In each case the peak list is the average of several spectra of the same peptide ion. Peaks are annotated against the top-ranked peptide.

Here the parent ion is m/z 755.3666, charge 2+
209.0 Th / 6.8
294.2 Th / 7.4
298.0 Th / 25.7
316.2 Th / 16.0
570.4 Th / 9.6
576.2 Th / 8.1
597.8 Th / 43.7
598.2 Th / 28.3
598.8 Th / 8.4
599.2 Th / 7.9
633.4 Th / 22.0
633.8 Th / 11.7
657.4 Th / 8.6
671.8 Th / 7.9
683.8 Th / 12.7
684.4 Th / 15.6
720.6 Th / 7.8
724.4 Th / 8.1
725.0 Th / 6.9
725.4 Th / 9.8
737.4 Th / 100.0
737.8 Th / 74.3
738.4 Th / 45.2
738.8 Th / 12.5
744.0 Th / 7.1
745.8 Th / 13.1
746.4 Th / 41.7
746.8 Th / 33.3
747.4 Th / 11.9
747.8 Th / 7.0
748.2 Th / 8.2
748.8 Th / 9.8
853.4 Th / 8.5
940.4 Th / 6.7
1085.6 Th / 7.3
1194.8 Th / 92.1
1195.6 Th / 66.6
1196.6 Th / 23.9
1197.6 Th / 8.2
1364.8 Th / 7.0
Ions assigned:
294.2,y2
316.2,b3
570.4,y4
576.2,b5
597.8,y9(2+)
633.4,y10(2+)
657.4,y5
683.8,y11(2+)
746.4,precursor-H2O(2+)
853.4,b7
940.4,b8
1085.6,b9-H2O
1194.8,y9
Top candidate: [Acetyl]-TTAPYNYSYIFK - near certain
Calculated monoisotopic mass: 1508.7187 Da
Intensity explained: 33%

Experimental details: The biological source of the sample is Danio rerio. Ions fragmented via CID. Fragments were measured at unit resolution, so match them within 0.5 m/z.